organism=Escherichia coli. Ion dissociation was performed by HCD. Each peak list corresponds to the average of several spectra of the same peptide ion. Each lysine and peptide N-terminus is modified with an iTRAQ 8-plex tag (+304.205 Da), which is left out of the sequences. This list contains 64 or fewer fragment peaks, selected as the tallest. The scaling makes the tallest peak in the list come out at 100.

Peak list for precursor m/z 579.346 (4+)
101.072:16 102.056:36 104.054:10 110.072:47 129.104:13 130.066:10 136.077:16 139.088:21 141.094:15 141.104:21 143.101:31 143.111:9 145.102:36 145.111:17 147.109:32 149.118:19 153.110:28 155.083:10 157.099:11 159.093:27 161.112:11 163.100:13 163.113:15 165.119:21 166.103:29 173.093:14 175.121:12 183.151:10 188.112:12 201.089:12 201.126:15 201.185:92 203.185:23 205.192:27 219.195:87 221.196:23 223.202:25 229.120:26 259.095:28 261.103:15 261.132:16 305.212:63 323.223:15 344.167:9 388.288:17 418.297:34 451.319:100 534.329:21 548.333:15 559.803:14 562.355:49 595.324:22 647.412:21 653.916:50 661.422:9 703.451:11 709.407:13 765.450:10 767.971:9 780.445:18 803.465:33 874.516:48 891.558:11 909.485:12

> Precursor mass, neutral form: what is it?
It comes to 2313.355 Da, via (m/z − 1.00728) × 4.

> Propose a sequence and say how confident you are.
IDLLDKVEAEEK
Confidence in the match: 99%

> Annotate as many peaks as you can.
102.056 [imm(E)] | 305.212 [intact tag] | 418.297 [b1] | 451.319 [y1] | 562.355 [y2-18] | 647.412 [internal-DKV] | 653.916 [b6^2+] | 661.422 [internal-LDK] | 703.451 [b7^2+] | 709.407 [y3] | 767.971 [b8^2+] | 780.445 [y4] | 874.516 [b5] | 909.485 [y5]

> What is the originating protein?
GTPase ObgE/CgtA (obgE, P42641), residues 285 to 296.

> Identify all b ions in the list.
b1, b5, b6, b7 and b8.

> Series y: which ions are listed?
y1, y3, y4 and y5.

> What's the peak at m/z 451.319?
The peak at m/z 451.319 comes from y1, that is, the last residue (K), charge 1+.